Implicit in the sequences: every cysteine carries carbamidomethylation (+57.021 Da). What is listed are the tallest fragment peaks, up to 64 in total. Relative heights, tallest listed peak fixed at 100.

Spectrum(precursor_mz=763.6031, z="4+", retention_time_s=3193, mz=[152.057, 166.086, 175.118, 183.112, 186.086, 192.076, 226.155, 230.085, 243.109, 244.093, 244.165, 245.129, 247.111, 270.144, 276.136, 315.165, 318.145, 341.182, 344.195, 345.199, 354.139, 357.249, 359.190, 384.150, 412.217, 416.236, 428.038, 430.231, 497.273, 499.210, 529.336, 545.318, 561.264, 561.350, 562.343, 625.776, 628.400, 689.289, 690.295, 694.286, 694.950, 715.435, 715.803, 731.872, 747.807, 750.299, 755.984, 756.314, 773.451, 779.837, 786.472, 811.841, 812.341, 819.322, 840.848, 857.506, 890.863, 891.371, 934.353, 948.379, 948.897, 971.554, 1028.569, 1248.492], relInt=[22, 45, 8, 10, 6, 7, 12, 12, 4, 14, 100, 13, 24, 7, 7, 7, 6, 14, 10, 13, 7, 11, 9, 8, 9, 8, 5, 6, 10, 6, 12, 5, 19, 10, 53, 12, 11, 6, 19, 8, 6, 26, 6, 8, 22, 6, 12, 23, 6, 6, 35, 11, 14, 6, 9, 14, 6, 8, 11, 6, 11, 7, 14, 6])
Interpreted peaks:
mz,ion
244.165,y2 +PK
357.249,y3 +I
529.336,y5 +TA
628.400,y6 +V
715.435,y7 +S
786.472,y8 +A
857.506,y9 +A
971.554,y10 +N
1028.569,y11 +G
247.111,b2 +VM(ox)
561.264,b5 +KGE
625.776,b12^2
690.295,b13^2 +E
747.807,b14^2 +D
811.841,b15^2 +Q
890.863,b17^2 +GT
948.379,b18^2 +D
694.286,b20^3 +QG
755.984,b22^3 +NA
226.155,y2-H2O
183.112,b2-CH4SO
497.273,b5-CH4SO
186.086,QG internal
243.109,GNA internal
244.093,DQ internal
276.136,M(ox)K internal
315.165,KGE internal
359.190,ASVT internal
412.217,KGEP internal
756.314,b22^3 M+1
812.341,b15^2 M+1
891.371,b17^2 M+1
Peptide candidates: {"VM(ox)KGEPPHAGDDEDQGTDQGNAASVTAIPK": "99%"}
Protein: ATP-dependent zinc metalloprotease FtsH (ftsH, Q5LNU8)
Residues: 593-622
Precursor neutral mass: 3050.383 Da

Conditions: Species listed for the study: Alteromonas macleodii and Ruegeria pomeroyi DSS-3. Experimental condition: strain: DSS-3; material: cells; medium: glucose + acetate. Digested with trypsin. Source instrument: Orbitrap Fusion.